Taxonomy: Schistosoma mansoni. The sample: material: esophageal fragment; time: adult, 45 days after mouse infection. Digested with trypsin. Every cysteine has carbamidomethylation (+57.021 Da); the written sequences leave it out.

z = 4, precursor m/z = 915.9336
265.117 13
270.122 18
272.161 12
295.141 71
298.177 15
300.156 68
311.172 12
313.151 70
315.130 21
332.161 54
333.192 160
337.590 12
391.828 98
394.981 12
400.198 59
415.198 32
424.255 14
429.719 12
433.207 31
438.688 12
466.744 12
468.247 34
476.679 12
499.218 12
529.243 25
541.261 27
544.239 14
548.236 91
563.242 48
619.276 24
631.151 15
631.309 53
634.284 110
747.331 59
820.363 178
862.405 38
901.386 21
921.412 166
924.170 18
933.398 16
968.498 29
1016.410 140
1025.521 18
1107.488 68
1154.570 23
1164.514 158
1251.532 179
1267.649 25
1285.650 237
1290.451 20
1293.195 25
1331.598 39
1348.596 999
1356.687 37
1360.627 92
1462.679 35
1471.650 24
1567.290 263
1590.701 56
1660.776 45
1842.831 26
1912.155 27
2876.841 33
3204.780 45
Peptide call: VAEPAYTDAQGELKGEPNTVELPSGWTWADDWK (good, 90%)
Mods: none
Error: -0.1 ppm
Matched intensity: 61%
Bond coverage: 12 of 32
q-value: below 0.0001
Fragment assignments: 265.117 is internal YT; 272.161 is a3; 295.141 is internal PNT-H2O; 298.177 is internal LPS; 300.156 is b3; 313.151 is internal PNT; 315.130 is internal DAQ; 332.161 is internal PAY; 333.192 is y2; 433.207 is internal PAYT; 468.247 is b5; 529.243 is internal PSGWT; 541.261 is internal PNTVE; 548.236 is internal PAYTD; 563.242 is y4; 619.276 is internal PAYTDA; 631.309 is b6; 634.284 is y5; 820.363 is y6; 921.412 is y7; 1107.488 is y8; 1164.514 is y9; 1251.532 is y10; 1348.596 is y11